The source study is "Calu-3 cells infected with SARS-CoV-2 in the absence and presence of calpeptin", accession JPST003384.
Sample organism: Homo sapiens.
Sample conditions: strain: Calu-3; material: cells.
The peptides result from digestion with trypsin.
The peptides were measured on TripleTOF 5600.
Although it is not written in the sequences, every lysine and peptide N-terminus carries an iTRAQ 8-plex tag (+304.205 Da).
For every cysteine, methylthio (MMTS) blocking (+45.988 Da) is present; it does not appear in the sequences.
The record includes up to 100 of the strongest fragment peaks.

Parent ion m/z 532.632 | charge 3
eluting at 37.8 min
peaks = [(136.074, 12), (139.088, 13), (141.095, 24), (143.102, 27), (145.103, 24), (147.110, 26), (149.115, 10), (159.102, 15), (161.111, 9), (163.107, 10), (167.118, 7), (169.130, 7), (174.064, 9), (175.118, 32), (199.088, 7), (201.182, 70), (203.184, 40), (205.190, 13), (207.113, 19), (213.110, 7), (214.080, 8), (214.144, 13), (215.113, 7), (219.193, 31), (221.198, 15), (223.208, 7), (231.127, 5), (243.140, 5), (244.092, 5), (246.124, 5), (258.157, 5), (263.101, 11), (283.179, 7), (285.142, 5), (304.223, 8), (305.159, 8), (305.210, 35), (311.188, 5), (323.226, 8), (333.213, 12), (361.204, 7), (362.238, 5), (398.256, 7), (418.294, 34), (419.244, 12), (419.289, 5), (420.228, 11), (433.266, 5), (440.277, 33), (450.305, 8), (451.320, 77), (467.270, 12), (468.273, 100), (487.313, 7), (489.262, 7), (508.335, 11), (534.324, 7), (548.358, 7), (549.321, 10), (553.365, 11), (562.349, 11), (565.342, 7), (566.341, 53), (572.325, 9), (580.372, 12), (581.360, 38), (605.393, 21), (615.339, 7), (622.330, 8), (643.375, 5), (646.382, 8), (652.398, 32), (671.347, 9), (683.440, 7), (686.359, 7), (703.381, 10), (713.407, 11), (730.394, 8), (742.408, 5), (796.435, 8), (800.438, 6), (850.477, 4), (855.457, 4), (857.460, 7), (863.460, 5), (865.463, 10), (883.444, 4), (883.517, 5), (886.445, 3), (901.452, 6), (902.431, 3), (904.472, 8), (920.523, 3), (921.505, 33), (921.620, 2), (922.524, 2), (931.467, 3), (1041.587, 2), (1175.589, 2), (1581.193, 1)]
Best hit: YLASGSFDK 99%
Chemical formula: C59[13C]14H114N16[15N]2O21
Matched intensity: 34%
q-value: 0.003
Labelled peaks:
ion	m/z
imm Y	136.074
cleaved tag	305.210
y5-H2O 2+	420.228
a1	440.277
y1	451.320
b1	468.273
y2-NH3	549.321
a2	553.365
y2	566.341
b2	581.360
b3	652.398
y3	713.407
b5	796.435
y4	800.438
y5	857.460
b6-H2O	865.463